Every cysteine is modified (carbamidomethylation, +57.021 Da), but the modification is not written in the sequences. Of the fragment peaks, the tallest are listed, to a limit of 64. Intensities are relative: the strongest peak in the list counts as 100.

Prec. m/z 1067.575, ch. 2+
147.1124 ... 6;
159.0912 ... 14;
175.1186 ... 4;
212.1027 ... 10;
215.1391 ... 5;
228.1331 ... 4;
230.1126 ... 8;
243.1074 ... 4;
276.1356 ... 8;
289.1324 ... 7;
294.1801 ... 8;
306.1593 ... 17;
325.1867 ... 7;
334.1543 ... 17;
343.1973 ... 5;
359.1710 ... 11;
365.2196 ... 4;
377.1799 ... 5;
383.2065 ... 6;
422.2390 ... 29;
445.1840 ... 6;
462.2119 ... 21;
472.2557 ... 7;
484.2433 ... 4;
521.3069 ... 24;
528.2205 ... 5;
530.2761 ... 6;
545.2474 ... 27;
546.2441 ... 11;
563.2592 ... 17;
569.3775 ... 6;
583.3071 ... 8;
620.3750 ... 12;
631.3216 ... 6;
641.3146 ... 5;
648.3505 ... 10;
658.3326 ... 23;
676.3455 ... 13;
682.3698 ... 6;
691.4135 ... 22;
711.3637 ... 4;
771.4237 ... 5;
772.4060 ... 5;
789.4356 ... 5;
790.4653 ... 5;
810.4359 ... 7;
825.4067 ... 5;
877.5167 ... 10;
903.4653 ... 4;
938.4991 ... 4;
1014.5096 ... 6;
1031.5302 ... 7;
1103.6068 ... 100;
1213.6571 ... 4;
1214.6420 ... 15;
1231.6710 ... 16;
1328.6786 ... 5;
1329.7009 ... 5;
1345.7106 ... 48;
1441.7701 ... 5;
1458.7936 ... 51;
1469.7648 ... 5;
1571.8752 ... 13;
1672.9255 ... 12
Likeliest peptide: WFQTIINQPESVAVVGAFK
Probability correct: 0.99
Also possible: nothing close
Mods: none; Elemental formula: C101H152N24O27; Monoisotopic mass: 2133.1259 Da; Intensity explained: 86%; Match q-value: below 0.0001; Source protein: Elongation factor 1-gamma (103316711, A0A7M7H607); Position in protein: 187-205
Peak annotations: 147.11 [y1+], 159.09 [immonium W], 212.10 [int(QT-H2O)], 215.14 [int(TI)], 228.13 [int(IN)], 230.11 [int(QT)], 243.11 [int(NQ)], 276.14 [int(FQ)], 294.18 [y2+], 306.16 [a2+], 325.19 [int(QTI-H2O)], 334.15 [b2+], 343.20 [int(QTI)], 359.17 [int(FQT-H2O)], 365.22 [y3+], 377.18 [int(FQT)], 422.24 [y4+], 445.18 [b3-NH3+], 462.21 [b3+], 521.31 [y5+], 545.25 [b4-H2O+], 563.26 [b4+], 583.31 [int(PESVAV)], 620.38 [y6+], 648.35 [a5+], 658.33 [b5-H2O+], 676.35 [b5+], 691.41 [y7+], 771.42 [b6-H2O+], 772.41 [b6-NH3+], 789.44 [b6+], 877.52 [y9+], 903.47 [b7+], 1014.51 [b8-NH3+], 1031.53 [b8+], 1103.61 [y11+], 1213.66 [y12-H2O+], 1214.64 [y12-NH3+], 1231.67 [y12+], 1328.68 [y13-NH3+], 1345.71 [y13+], 1441.77 [y14-NH3+], 1458.79 [y14+], 1571.88 [y15+], 1672.93 [y16+]

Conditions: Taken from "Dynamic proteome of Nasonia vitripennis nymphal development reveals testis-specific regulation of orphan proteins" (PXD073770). The sample was obtained from Nasonia vitripennis. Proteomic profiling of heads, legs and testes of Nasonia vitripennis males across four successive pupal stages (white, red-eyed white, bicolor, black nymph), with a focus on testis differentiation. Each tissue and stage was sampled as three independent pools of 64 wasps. Cleavage enzyme: trypsin. Data acquired on Q Exactive HF.